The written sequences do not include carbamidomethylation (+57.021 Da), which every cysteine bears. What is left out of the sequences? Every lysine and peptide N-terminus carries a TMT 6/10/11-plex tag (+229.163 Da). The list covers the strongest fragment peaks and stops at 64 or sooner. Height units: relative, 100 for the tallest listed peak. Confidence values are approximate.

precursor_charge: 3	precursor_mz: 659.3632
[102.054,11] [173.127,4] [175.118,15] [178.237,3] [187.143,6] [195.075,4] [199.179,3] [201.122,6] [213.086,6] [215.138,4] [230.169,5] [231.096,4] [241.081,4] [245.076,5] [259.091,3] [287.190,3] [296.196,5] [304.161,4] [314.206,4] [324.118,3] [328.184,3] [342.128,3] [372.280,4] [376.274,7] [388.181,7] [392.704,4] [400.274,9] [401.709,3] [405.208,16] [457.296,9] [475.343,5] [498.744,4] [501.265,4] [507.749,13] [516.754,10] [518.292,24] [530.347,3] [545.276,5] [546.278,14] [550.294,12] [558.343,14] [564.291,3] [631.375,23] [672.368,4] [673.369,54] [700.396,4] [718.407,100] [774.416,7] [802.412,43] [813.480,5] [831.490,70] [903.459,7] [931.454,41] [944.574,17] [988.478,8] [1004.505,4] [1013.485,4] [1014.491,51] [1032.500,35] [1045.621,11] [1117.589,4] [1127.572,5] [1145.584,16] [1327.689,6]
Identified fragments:
175.12,y1 +R
304.16,y2 +E
405.21,y3 +T
518.29,y4 +L
631.38,y5 +I
718.41,y6 +S
831.49,y7 +I
944.57,y8 +L
1045.62,y9 +T
287.19,b1 +G
400.27,b2 +I
457.30,b3 +G
558.34,b4 +T
673.37,b5 +D
802.41,b6 +E
931.45,b7 +E
1032.50,b8 +T
1145.58,b9 +L
388.18,y3-NH3
501.27,y4-NH3
700.40,y6-H2O
813.48,y7-H2O
1014.49,b8-H2O
1127.57,b9-H2O
1327.69,b11-H2O
372.28,a2
530.35,a4
774.42,a6
903.46,a7
1004.51,a8
1117.59,a9
173.13,internal IS-CO
187.14,internal TL-CO
201.12,internal IS
213.09,internal ET-H2O
215.14,internal TL
231.10,internal ET
241.08,internal EE-H2O
245.08,internal DE
259.09,internal EE
296.20,internal LIS-H2O
314.21,internal LIS
102.05,imm E
230.17,whole tag
Peptide matches:
1. GIGTDEETLISILTER (confidence 99%)
Modified residues: only the fixed ones | Formula: C82[13C]4H147N20[15N]O31 | Protein match: Annexin (ANXA3, A0ABI7Z9A7)

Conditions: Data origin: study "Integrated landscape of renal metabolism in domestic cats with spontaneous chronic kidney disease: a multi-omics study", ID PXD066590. The sample analysed here came from Felis catus. Recorded for this sample: material: kidney cortex. Proteins were subjected to digestion with trypsin. The measurements were made on Orbitrap Fusion Lumos.